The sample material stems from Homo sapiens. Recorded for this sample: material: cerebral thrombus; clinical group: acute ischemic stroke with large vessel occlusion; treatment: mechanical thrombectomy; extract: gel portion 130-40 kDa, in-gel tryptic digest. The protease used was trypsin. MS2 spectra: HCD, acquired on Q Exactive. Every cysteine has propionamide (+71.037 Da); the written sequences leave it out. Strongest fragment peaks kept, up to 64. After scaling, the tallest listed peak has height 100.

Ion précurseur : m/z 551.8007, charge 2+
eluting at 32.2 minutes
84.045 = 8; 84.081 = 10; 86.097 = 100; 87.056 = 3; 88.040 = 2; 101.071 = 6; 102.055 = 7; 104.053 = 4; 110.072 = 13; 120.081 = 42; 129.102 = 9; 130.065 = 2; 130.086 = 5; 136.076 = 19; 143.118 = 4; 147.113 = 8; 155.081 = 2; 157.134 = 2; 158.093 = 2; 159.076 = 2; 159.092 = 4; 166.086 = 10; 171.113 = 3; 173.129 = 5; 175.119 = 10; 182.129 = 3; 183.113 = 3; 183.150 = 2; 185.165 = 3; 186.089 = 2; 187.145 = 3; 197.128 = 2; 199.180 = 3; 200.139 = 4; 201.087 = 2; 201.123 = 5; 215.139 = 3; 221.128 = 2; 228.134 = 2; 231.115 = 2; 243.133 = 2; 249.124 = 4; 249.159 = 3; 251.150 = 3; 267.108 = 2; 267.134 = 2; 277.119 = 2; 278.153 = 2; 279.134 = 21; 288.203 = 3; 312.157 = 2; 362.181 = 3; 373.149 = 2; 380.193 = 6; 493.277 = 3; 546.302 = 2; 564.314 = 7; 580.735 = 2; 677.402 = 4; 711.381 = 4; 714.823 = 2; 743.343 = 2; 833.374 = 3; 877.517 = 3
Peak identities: 86.097: imm L/I, 120.081: imm F, 279.134: y2, 136.076: imm Y, 110.072: imm H, 84.045: imm E-H2O, 102.055: a1, 564.314: b5, 380.193: b3, 711.381: b6, 493.277: b4, 215.139: a2, 251.150: int IH, 362.181: b3-H2O, 243.133: b2, 546.302: b5-H2O
Peptide matches:
1. EIHLAFLPY (65%)
Measured neutral mass: 1101.587 Da